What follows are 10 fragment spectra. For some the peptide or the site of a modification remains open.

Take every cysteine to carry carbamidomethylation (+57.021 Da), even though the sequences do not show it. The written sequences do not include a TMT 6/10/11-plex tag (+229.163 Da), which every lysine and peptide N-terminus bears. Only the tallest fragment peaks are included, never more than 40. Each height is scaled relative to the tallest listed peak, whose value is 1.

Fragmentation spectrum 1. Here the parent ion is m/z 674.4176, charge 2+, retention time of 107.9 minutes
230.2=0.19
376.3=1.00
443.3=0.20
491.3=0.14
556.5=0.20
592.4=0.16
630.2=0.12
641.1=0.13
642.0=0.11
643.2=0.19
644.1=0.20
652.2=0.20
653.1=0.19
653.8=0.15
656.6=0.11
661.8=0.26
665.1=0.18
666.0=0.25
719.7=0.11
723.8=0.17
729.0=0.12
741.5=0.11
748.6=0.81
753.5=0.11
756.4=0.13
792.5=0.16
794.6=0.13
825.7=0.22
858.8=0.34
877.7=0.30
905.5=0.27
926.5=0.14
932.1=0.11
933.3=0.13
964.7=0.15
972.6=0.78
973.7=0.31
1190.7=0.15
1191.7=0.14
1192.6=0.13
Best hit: NVLSLTN(deam)K
Est. probability: 99%
Modifications: deamidation on N7
Calculated monoisotopic mass: 1346.8175 Da
Explained intensity: 37%
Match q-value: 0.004
Protein: Integrin beta-1 (ITGB1, P05556)
Residues the ladder does not order: N1-V2, S4-L5
Peak assignments:
230.2=0.19 "unassigned"
376.3=1.00 "y1"
443.3=0.20 "b2"
491.3=0.14 "y2"
556.5=0.20 "b3"
592.4=0.16 "y3"
630.2=0.12 "unassigned"
641.1=0.13 "unassigned"
642.0=0.11 "unassigned"
643.2=0.19 "unassigned"
644.1=0.20 "unassigned"
652.2=0.20 "unassigned"
653.1=0.19 "unassigned"
653.8=0.15 "unassigned"
656.6=0.11 "unassigned"
661.8=0.26 "unassigned"
665.1=0.18 "unassigned"
666.0=0.25 "unassigned"
719.7=0.11 "unassigned"
723.8=0.17 "unassigned"
729.0=0.12 "unassigned"
741.5=0.11 "unassigned"
748.6=0.81 "unassigned"
753.5=0.11 "unassigned"
756.4=0.13 "b5"
792.5=0.16 "y5"
794.6=0.13 "unassigned"
825.7=0.22 "unassigned"
858.8=0.34 "unassigned"
877.7=0.30 "unassigned"
905.5=0.27 "y6"
926.5=0.14 "unassigned"
932.1=0.11 "unassigned"
933.3=0.13 "unassigned"
964.7=0.15 "unassigned"
972.6=0.78 "b7"
973.7=0.31 "b7 M+1"
1190.7=0.15 "unassigned"
1191.7=0.14 "unassigned"
1192.6=0.13 "unassigned"

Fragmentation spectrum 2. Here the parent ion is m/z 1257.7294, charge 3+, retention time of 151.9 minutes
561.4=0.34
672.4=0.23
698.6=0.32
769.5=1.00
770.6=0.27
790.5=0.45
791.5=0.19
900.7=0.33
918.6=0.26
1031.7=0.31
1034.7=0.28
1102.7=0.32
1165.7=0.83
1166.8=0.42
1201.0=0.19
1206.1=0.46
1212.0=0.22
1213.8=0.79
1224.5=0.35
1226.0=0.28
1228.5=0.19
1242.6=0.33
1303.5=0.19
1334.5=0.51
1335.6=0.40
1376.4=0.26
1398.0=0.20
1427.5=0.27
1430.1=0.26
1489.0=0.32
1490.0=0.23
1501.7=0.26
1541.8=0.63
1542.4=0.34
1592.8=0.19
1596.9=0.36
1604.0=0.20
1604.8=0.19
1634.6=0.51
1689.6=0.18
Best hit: QGLLGAPPAMPLLN(deam)GPALSTALLQLALQTQGQK picked at isotope +1
Est. probability: 75%
Next best: QGLLGAPPAMPLLNGPALSTALLQLALQTQGQK picked at isotope +2 10%
Either deamidation, or the instrument picked a heavier isotope.
Protein: Ribonucleoprotein PTB-binding 1 (RAVER1, Q8IY67)
Peak assignments for the leading candidate:
561.4=0.34 "y3"
672.4=0.23 "y4-NH3 or y10²⁺"
698.6=0.32 "b5"
769.5=1.00 "b6"
770.6=0.27 "b6 M+1"
790.5=0.45 "y5"
791.5=0.19 "y5 M+1"
900.7=0.33 "unassigned"
918.6=0.26 "y6"
1031.7=0.31 "y7"
1034.7=0.28 "b9"
1102.7=0.32 "y8"
1165.7=0.83 "b10"
1166.8=0.42 "b10 M+1"
1201.0=0.19 "unassigned"
1206.1=0.46 "unassigned"
1212.0=0.22 "unassigned"
1213.8=0.79 "unassigned"
1224.5=0.35 "unassigned"
1226.0=0.28 "unassigned"
1228.5=0.19 "unassigned"
1242.6=0.33 "unassigned"
1303.5=0.19 "y23²⁺"
1334.5=0.51 "unassigned"
1335.6=0.40 "unassigned"
1376.4=0.26 "unassigned"
1398.0=0.20 "unassigned"
1427.5=0.27 "unassigned"
1430.1=0.26 "unassigned"
1489.0=0.32 "b13"
1490.0=0.23 "b13 M+1"
1501.7=0.26 "y27²⁺"
1541.8=0.63 "b29²⁺"
1542.4=0.34 "unassigned"
1592.8=0.19 "unassigned"
1596.9=0.36 "unassigned"
1604.0=0.20 "b14"
1604.8=0.19 "b14 M+1"
1634.6=0.51 "unassigned"
1689.6=0.18 "unassigned"

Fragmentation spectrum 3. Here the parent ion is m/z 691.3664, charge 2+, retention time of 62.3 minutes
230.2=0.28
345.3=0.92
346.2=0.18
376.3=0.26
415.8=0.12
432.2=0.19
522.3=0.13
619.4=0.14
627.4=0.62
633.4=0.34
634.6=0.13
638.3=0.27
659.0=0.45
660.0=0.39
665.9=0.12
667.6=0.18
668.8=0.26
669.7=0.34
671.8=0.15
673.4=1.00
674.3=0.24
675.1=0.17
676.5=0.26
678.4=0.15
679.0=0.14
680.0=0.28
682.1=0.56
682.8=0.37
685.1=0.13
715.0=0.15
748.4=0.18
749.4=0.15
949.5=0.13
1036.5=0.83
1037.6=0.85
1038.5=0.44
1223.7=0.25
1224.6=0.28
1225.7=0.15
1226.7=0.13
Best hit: unknown

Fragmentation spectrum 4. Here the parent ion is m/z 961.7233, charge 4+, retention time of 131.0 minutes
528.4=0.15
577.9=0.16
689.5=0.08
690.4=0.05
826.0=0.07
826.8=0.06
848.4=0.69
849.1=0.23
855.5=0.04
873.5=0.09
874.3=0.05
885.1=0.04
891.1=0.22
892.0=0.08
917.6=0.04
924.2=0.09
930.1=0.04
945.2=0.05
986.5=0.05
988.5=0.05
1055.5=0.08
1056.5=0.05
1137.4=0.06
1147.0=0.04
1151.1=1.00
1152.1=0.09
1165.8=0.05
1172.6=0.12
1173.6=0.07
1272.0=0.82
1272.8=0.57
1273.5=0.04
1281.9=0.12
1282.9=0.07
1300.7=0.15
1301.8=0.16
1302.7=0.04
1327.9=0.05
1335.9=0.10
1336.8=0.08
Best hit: APDACELSVQPN(deam)GGCEYLCLPAPQISSHSPK picked at isotope +2
Est. probability: 80%
Peak assignments:
528.4=0.15 "unassigned"
577.9=0.16 "unassigned"
689.5=0.08 "y11²⁺"
690.4=0.05 "unassigned"
826.0=0.07 "y13²⁺"
826.8=0.06 "unassigned"
848.4=0.69 "y21³⁺"
849.1=0.23 "unassigned"
855.5=0.04 "b6-H2O"
873.5=0.09 "b6"
874.3=0.05 "b6 M+1"
885.1=0.04 "unassigned"
891.1=0.22 "y22³⁺"
892.0=0.08 "unassigned"
917.6=0.04 "unassigned"
924.2=0.09 "y23³⁺"
930.1=0.04 "unassigned"
945.2=0.05 "unassigned"
986.5=0.05 "b7"
988.5=0.05 "unassigned"
1055.5=0.08 "b8-H2O"
1056.5=0.05 "b8-H2O M+1"
1137.4=0.06 "y18²⁺"
1147.0=0.04 "unassigned"
1151.1=1.00 "unassigned"
1152.1=0.09 "unassigned"
1165.8=0.05 "y19²⁺"
1172.6=0.12 "b9"
1173.6=0.07 "b9 M+1"
1272.0=0.82 "y21²⁺"
1272.8=0.57 "unassigned"
1273.5=0.04 "unassigned"
1281.9=0.12 "b21²⁺"
1282.9=0.07 "unassigned"
1300.7=0.15 "b10"
1301.8=0.16 "unassigned"
1302.7=0.04 "unassigned"
1327.9=0.05 "unassigned"
1335.9=0.10 "y22²⁺"
1336.8=0.08 "unassigned"

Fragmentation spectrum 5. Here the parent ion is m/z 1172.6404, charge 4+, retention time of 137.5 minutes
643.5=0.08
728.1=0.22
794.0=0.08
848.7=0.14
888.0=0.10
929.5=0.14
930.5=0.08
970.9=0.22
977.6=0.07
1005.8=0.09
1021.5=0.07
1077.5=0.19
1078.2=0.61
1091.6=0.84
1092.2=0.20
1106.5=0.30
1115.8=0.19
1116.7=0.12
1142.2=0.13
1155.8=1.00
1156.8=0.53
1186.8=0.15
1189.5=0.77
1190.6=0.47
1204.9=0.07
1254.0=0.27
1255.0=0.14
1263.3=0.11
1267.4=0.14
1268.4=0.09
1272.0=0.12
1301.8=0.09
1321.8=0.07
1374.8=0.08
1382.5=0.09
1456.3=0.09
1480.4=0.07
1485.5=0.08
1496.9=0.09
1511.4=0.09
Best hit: FLPREEGPYEVEVTYDGVPVPGSPFPLEAVAPTKPSK picked at isotope +1
Est. probability: 90%
Modifications: only the fixed ones
Calculated monoisotopic mass: 4685.5241 Da
Explained intensity: 55%
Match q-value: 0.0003
Protein: Filamin-A (FLNA, P21333)
Residues the ladder does not order: F1-V13, T14-D16, P19-V20, P21-S23, P24-F25, P26-A29, P32-K37
Peak assignments:
643.5=0.08 "y8²⁺"
728.1=0.22 "unassigned"
794.0=0.08 "unassigned"
848.7=0.14 "y12²⁺"
888.0=0.10 "b13²⁺"
929.5=0.14 "unassigned"
930.5=0.08 "unassigned"
970.9=0.22 "y14²⁺"
977.6=0.07 "unassigned"
1005.8=0.09 "unassigned"
1021.5=0.07 "unassigned"
1077.5=0.19 "b16²⁺"
1078.2=0.61 "unassigned"
1091.6=0.84 "y17²⁺"
1092.2=0.20 "unassigned"
1106.5=0.30 "b17²⁺"
1115.8=0.19 "y6"
1116.7=0.12 "y6 M+1"
1142.2=0.13 "unassigned"
1155.8=1.00 "b18²⁺ or b8"
1156.8=0.53 "unassigned"
1186.8=0.15 "y7"
1189.5=0.77 "y19²⁺"
1190.6=0.47 "unassigned"
1204.9=0.07 "unassigned"
1254.0=0.27 "b20²⁺"
1255.0=0.14 "unassigned"
1263.3=0.11 "unassigned"
1267.4=0.14 "y21²⁺"
1268.4=0.09 "unassigned"
1272.0=0.12 "unassigned"
1301.8=0.09 "b9-NH3"
1321.8=0.07 "b22-H2O²⁺"
1374.8=0.08 "unassigned"
1382.5=0.09 "unassigned"
1456.3=0.09 "unassigned"
1480.4=0.07 "unassigned"
1485.5=0.08 "unassigned"
1496.9=0.09 "unassigned"
1511.4=0.09 "unassigned"

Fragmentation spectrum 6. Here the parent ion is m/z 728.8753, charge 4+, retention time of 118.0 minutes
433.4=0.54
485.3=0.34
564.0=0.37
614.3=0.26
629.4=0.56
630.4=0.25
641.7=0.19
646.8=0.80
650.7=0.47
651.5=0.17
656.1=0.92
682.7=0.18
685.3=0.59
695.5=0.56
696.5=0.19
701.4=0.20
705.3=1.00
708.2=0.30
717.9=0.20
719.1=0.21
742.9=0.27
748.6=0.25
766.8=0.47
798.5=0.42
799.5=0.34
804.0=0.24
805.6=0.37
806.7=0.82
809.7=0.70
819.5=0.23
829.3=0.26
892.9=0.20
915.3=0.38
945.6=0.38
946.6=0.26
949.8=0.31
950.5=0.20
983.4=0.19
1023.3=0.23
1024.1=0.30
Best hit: QSLAVHFNIQQDCGHFLAEVPNR picked at isotope +3
Est. probability: 95%
Modifications: only the fixed ones
Calculated monoisotopic mass: 2908.4605 Da
Explained intensity: 40%
Protein: Inactive tyrosine-protein kinase PEAK1 (PEAK1, Q9H792)
Residues the ladder does not order: Q1-A4, V5-H6, I9-Q11, C13-H15, V20-R23
Peak assignments:
433.4=0.54 "b6²⁺"
485.3=0.34 "y4"
564.0=0.37 "b8²⁺"
614.3=0.26 "y5"
629.4=0.56 "b4"
630.4=0.25 "b4 M+1"
641.7=0.19 "unassigned"
646.8=0.80 "unassigned"
650.7=0.47 "y11²⁺"
651.5=0.17 "unassigned"
656.1=0.92 "unassigned"
682.7=0.18 "y17³⁺"
685.3=0.59 "y6"
695.5=0.56 "unassigned"
696.5=0.19 "unassigned"
701.4=0.20 "unassigned"
705.3=1.00 "unassigned"
708.2=0.30 "y12²⁺"
717.9=0.20 "unassigned"
719.1=0.21 "unassigned"
742.9=0.27 "unassigned"
748.6=0.25 "b11²⁺"
766.8=0.47 "unassigned"
798.5=0.42 "y7"
799.5=0.34 "unassigned"
804.0=0.24 "unassigned"
805.6=0.37 "unassigned"
806.7=0.82 "unassigned"
809.7=0.70 "unassigned"
819.5=0.23 "unassigned"
829.3=0.26 "unassigned"
892.9=0.20 "y15²⁺"
915.3=0.38 "unassigned"
945.6=0.38 "y8"
946.6=0.26 "y8 M+1"
949.8=0.31 "y16²⁺"
950.5=0.20 "unassigned"
983.4=0.19 "b15²⁺"
1023.3=0.23 "y17²⁺"
1024.1=0.30 "unassigned"

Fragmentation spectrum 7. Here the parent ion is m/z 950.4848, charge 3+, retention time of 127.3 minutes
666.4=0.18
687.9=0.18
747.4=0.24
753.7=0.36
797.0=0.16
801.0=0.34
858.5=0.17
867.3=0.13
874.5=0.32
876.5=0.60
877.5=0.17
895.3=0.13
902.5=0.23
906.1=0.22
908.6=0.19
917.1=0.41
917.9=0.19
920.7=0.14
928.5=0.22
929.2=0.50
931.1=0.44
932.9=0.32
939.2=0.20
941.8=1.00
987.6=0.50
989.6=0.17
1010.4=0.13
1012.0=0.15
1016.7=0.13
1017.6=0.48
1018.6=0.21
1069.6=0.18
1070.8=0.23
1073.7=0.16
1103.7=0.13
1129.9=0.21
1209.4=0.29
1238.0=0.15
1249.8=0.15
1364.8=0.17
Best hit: SHYADVDPENQN(deam)FLLESNLGK
Est. probability: 80%
Next best: SHYADVDPEN(deam)QNFLLESNLGK 15%
These differ only in where the modification sits.
Protein: Sodium-coupled neutral amino acid symporter 2 (SLC38A2, Q96QD8)
Peak assignments for the leading candidate:
666.4=0.18 "unassigned"
687.9=0.18 "unassigned"
747.4=0.24 "y5"
753.7=0.36 "unassigned"
797.0=0.16 "unassigned"
801.0=0.34 "b12²⁺"
858.5=0.17 "y6-H2O"
867.3=0.13 "unassigned"
874.5=0.32 "b13²⁺"
876.5=0.60 "y6"
877.5=0.17 "y6 M+1"
895.3=0.13 "unassigned"
902.5=0.23 "b6"
906.1=0.22 "unassigned"
908.6=0.19 "unassigned"
917.1=0.41 "y14²⁺"
917.9=0.19 "unassigned"
920.7=0.14 "unassigned"
928.5=0.22 "unassigned"
929.2=0.50 "unassigned"
931.1=0.44 "b14²⁺"
932.9=0.32 "unassigned"
939.2=0.20 "unassigned"
941.8=1.00 "unassigned"
987.6=0.50 "b15²⁺"
989.6=0.17 "y7"
1010.4=0.13 "unassigned"
1012.0=0.15 "unassigned"
1016.7=0.13 "unassigned"
1017.6=0.48 "b7"
1018.6=0.21 "b7 M+1"
1069.6=0.18 "unassigned"
1070.8=0.23 "unassigned"
1073.7=0.16 "unassigned"
1103.7=0.13 "unassigned"
1129.9=0.21 "unassigned"
1209.4=0.29 "b19²⁺"
1238.0=0.15 "b20²⁺"
1249.8=0.15 "y9"
1364.8=0.17 "y10"

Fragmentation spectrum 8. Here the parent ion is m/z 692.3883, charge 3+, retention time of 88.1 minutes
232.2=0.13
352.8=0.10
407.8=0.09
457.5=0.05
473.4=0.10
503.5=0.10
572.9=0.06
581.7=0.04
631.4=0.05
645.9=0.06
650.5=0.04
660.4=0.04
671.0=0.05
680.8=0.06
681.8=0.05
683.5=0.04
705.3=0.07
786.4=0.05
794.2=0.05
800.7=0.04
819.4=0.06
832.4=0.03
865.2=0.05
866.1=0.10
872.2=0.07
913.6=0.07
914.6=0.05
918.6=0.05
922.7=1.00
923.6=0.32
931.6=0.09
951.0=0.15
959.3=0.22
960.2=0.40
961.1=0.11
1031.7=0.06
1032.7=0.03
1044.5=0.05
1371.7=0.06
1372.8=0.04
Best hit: DSAQNSVIIVDKN(deam)GR
Est. probability: 99%
Modifications: deamidation on N13
Calculated monoisotopic mass: 2074.1424 Da
Explained intensity: 53%
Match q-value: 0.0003
Protein: Transferrin receptor protein 1 (TFRC, P02786)
Residues the ladder does not order: S2-A3, N5-S6
Peak assignments:
232.2=0.13 "y2"
352.8=0.10 "y4²⁺"
407.8=0.09 "unassigned"
457.5=0.05 "b7-H2O²⁺"
473.4=0.10 "unassigned"
503.5=0.10 "b3"
572.9=0.06 "y8²⁺"
581.7=0.04 "unassigned"
631.4=0.05 "b4"
645.9=0.06 "unassigned"
650.5=0.04 "unassigned"
660.4=0.04 "unassigned"
671.0=0.05 "unassigned"
680.8=0.06 "unassigned"
681.8=0.05 "unassigned"
683.5=0.04 "unassigned"
705.3=0.07 "unassigned"
786.4=0.05 "unassigned"
794.2=0.05 "unassigned"
800.7=0.04 "unassigned"
819.4=0.06 "y5"
832.4=0.03 "b6"
865.2=0.05 "b12²⁺"
866.1=0.10 "y14²⁺"
872.2=0.07 "unassigned"
913.6=0.07 "unassigned"
914.6=0.05 "unassigned"
918.6=0.05 "y6"
922.7=1.00 "b13²⁺"
923.6=0.32 "unassigned"
931.6=0.09 "b7"
951.0=0.15 "b14²⁺"
959.3=0.22 "unassigned"
960.2=0.40 "unassigned"
961.1=0.11 "unassigned"
1031.7=0.06 "y7"
1032.7=0.03 "y7 M+1"
1044.5=0.05 "b8"
1371.7=0.06 "b11"
1372.8=0.04 "b11 M+1"

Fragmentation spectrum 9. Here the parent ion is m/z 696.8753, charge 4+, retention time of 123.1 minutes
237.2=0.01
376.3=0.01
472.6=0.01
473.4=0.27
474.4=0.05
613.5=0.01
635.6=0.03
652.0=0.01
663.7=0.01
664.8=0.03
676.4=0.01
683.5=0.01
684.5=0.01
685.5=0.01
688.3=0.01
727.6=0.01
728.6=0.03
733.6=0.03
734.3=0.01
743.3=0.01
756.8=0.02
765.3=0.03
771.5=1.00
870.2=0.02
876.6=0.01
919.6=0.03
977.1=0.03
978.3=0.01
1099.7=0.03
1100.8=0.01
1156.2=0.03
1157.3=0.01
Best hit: FSMP(ox)GFKGEGPEVDMNLPK picked at isotope +1
Est. probability: 60%
Next best: FSM(ox)PGFKGEGPEVDMNLPK picked at isotope +1 40%
These differ only in where the modification sits.
Protein: Neuroblast differentiation-associated protein AHNAK (AHNAK, Q09666)
Peak assignments for the leading candidate:
237.2=0.01 "unassigned"
376.3=0.01 "unassigned"
472.6=0.01 "unassigned"
473.4=0.27 "y2"
474.4=0.05 "y2 M+1"
613.5=0.01 "unassigned"
635.6=0.03 "b7²⁺"
652.0=0.01 "unassigned"
663.7=0.01 "unassigned"
664.8=0.03 "y10²⁺"
676.4=0.01 "unassigned"
683.5=0.01 "unassigned"
684.5=0.01 "unassigned"
685.5=0.01 "unassigned"
688.3=0.01 "unassigned"
727.6=0.01 "unassigned"
728.6=0.03 "b9²⁺"
733.6=0.03 "unassigned"
734.3=0.01 "unassigned"
743.3=0.01 "unassigned"
756.8=0.02 "unassigned"
765.3=0.03 "b5"
771.5=1.00 "b17³⁺"
870.2=0.02 "unassigned"
876.6=0.01 "unassigned"
919.6=0.03 "b13²⁺"
977.1=0.03 "b14²⁺"
978.3=0.01 "unassigned"
1099.7=0.03 "b16²⁺"
1100.8=0.01 "unassigned"
1156.2=0.03 "b17²⁺"
1157.3=0.01 "unassigned"

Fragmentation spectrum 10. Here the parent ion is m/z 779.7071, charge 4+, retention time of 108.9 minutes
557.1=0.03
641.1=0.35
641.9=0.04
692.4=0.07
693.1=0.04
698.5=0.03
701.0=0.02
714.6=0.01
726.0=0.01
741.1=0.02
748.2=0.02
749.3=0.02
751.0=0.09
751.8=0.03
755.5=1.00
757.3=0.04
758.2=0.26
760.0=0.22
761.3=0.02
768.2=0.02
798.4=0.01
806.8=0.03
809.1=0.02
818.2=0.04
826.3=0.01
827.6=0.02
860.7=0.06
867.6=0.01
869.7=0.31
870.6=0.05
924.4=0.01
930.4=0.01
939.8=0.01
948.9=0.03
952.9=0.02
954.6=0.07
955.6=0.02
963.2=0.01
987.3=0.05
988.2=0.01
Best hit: SLGNILQAKPTSS(ph)PAKGPPQK
Est. probability: 75%
Next best: SLGNILQAKPTS(ph)SPAKGPPQK 15%; SLGNILQAKPT(ph)SSPAKGPPQK 5%
These differ only in where the modification sits.
Protein: Treacle protein (TCOF1, Q13428)
Peak assignments for the leading candidate:
557.1=0.03 "unassigned"
641.1=0.35 "y8²⁺"
641.9=0.04 "unassigned"
692.4=0.07 "unassigned"
693.1=0.04 "unassigned"
698.5=0.03 "y4"
701.0=0.02 "unassigned"
714.6=0.01 "unassigned"
726.0=0.01 "unassigned"
741.1=0.02 "unassigned"
748.2=0.02 "unassigned"
749.3=0.02 "unassigned"
751.0=0.09 "unassigned"
751.8=0.03 "unassigned"
755.5=1.00 "unassigned"
757.3=0.04 "unassigned"
758.2=0.26 "y15-H2O³⁺ or y15-NH3³⁺"
760.0=0.22 "unassigned"
761.3=0.02 "unassigned"
768.2=0.02 "unassigned"
798.4=0.01 "unassigned"
806.8=0.03 "unassigned"
809.1=0.02 "unassigned"
818.2=0.04 "y12-H3PO4²⁺"
826.3=0.01 "unassigned"
827.6=0.02 "unassigned"
860.7=0.06 "unassigned"
867.6=0.01 "unassigned"
869.7=0.31 "b13-H3PO4²⁺"
870.6=0.05 "unassigned"
924.4=0.01 "unassigned"
930.4=0.01 "unassigned"
939.8=0.01 "unassigned"
948.9=0.03 "unassigned"
952.9=0.02 "unassigned"
954.6=0.07 "unassigned"
955.6=0.02 "unassigned"
963.2=0.01 "unassigned"
987.3=0.05 "unassigned"
988.2=0.01 "unassigned"

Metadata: The material is from Homo sapiens. Proteins were cut into peptides with trypsin. The mass spectrometer used was Orbitrap Fusion, with CID as the fragmentation method. Fragment m/z values are accurate only to about 0.5.